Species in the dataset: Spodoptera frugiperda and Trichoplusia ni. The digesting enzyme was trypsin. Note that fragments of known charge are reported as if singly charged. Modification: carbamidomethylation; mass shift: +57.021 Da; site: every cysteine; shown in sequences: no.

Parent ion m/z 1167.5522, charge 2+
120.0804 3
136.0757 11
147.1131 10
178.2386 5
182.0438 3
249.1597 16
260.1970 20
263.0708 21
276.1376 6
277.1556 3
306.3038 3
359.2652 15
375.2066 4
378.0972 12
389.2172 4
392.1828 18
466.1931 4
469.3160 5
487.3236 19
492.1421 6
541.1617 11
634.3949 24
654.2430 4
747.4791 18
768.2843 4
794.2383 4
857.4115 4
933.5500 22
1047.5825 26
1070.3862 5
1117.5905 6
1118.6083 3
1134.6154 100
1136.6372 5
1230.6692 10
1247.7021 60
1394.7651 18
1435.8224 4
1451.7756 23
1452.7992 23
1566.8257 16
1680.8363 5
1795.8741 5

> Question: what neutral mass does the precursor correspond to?
2333.090 Da = 2 × (m/z − 1.00728).

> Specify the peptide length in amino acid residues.
The peptide has 20 residues.

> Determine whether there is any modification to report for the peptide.
Yes. Present: oxidation on M4.

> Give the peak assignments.
mz,ion
147.1131,y1 +K
260.1970,y2 +L
359.2652,y3 +V
487.3236,y4 +Q
634.3949,y5 +F
747.4791,y6 +L
933.5500,y8 +GE
1047.5825,y9 +N
1134.6154,y10 +S
1247.7021,y11 +I
1394.7651,y12 +F
1451.7756,y13 +G
1566.8257,y14 +D
1680.8363,y15 +N
1795.8741,y16 +D
277.1556,b2 +IY
392.1828,b3 +D
654.2430,b5 +M(+15.99)D
768.2843,b6 +N
469.3160,y4-18
1117.5905,y10-17
1230.6692,y11-17
1070.3862,b9-17
249.1597,a2
263.0708,internal-DM(+15.99)
378.0972,internal-DM(+15.99)D
389.2172,internal-LFQ
492.1421,internal-DM(+15.99)DN
541.1617,internal-YDM(+15.99)D
120.0804,immonium F
136.0757,immonium Y

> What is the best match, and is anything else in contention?
#1 IYDM(+15.99)DNDGFISNGELFQVLK, very strong

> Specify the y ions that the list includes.
y1, y2, y3, y4, y5, y6, y8, y9, y10, y11, y12, y13, y14, y15 and y16.

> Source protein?
Calcineurin subunit B type 2 isoform X1 (LOC118267506, A0A9R0D2G2, Spodoptera frugiperda), residues 110 to 129 (not unique: other genes encoding it, 2).

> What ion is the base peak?
The peak at m/z 1134.6154 is the ion y10, which here means the last 10 residues (SNGELFQVLK), charge 1+.